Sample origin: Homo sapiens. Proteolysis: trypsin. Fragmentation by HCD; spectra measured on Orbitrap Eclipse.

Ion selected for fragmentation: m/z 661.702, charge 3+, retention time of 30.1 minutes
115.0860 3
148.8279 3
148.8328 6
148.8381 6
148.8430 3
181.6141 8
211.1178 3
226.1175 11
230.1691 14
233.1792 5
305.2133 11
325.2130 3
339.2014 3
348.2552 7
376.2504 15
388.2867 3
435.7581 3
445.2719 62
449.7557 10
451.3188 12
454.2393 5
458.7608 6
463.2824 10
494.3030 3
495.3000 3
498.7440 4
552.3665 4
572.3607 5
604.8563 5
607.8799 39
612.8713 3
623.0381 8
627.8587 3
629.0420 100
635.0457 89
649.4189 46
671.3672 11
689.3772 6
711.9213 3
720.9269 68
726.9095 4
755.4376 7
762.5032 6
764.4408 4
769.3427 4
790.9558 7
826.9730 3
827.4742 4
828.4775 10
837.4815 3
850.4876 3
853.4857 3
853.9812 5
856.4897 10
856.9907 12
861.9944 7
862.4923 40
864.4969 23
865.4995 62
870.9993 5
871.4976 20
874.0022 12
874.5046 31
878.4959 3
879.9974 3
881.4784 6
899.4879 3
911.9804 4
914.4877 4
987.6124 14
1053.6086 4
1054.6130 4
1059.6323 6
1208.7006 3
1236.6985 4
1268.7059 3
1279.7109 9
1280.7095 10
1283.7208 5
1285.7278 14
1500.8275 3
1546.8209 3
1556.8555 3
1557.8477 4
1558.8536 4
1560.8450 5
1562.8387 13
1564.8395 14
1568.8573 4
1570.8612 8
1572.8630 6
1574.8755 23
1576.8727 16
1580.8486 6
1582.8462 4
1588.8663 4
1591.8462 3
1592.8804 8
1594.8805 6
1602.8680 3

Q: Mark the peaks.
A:
451.3188 → y1
552.3665 → y2
649.4189 → y3
325.2130 → y3 2+
762.5032 → y4
987.6124 → y6
572.3607 → y7 2+
607.8799 → y8 2+
720.9269 → y10 2+
376.2504 → b1
769.3427 → b4
498.7440 → b6 2+
711.9213 → y10-H2O 2+
755.4376 → y11-H3PO4 2+
445.2719 → b2-H3PO4
671.3672 → b4-H3PO4
449.7557 → b6-H3PO4 2+
1236.6985 → b9-H3PO4
348.2552 → a1
629.0420 → parent-H3PO4 3+
339.2014 → int. PQI
454.2393 → int. PEAR
495.3000 → int. RPQI
305.2133 → cleaved tag

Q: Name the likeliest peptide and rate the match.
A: [TMTpro]-AS[Phospho]PEARPQIPTK[TMTpro]
Confidence in the match: 0.99

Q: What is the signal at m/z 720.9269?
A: That's y10 2+ at m/z 720.9269, in other words the last 10 residues (PEARPQIPTK), charge 2+.

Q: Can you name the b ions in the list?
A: b1, b4 and b6.

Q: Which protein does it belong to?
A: MICAL-like protein 1 (MICALL1, Q8N3F8), residues 272 to 283.